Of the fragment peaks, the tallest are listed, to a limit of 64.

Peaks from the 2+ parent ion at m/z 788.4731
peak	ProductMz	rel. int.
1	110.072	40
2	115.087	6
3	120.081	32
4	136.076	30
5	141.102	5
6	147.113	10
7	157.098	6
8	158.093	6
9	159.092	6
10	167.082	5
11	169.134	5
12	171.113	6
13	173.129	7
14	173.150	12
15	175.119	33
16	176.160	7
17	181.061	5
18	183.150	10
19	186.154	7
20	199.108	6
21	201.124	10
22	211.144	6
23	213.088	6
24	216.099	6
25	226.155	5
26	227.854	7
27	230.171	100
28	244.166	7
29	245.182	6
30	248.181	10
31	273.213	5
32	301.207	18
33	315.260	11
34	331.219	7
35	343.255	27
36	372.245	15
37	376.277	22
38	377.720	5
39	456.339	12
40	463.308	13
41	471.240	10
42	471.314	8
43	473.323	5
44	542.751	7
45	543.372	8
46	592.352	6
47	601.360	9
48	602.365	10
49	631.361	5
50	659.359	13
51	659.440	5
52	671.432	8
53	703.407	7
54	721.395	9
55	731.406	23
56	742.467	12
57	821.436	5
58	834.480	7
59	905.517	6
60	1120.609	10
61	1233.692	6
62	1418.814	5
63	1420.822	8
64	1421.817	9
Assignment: [TMT6plex]-LISQAIEESK[TMT6plex]
Match confidence: 0.99
Modified residues: a TMT 6/10/11-plex tag on the N-terminus and a TMT 6/10/11-plex tag on K10 | Formula: C64[13C]8H124N14[15N]2O22 | Explained intensity: 34% | Backbone bonds with an ion: 9 of 9 | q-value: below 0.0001 | Source protein: XPG variant (mus201, Q4U2Q2) | Location: 481-490 | Neutral mass: 1574.932 Da | Order not fixed by the main ion series: none
Fragment ions: cleaved tag 230.171 | a1 315.260 | b1 343.255 | y1 376.277 | b2 456.339 | y2 463.308 | b3 543.372 | y3 592.352 | b4 671.432 | y4 721.395 | b5 742.467 | y5 834.480 | y6 905.517 | y8 1120.609 | y9 1233.692

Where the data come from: Source organism: Drosophila melanogaster. Protein cleavage by trypsin. Fragmentation technique: HCD.